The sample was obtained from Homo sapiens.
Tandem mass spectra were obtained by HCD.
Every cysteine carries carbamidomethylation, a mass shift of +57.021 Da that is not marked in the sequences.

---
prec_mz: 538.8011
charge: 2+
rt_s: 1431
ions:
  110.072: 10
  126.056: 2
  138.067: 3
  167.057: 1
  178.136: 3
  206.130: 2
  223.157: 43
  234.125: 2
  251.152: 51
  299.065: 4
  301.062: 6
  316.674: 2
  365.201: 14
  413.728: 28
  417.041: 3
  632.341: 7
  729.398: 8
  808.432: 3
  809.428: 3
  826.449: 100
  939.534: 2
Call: HLPPPSSSVR 0.90
PTMs: none
Chemical formula: C47H77N15O14
Theoretical neutral mass: 1075.5774 Da
Cleavages seen: 4 of 9
Precursor neutral mass: 1075.588 Da
Annotation: {"110.07": "imm H", "223.16": "a2", "251.15": "b2", "316.67": "y6²⁺", "365.20": "y7²⁺", "413.73": "y8²⁺", "632.34": "y6", "729.40": "y7", "808.43": "y8-H2O", "809.43": "y8-NH3", "826.45": "y8", "939.53": "y9"}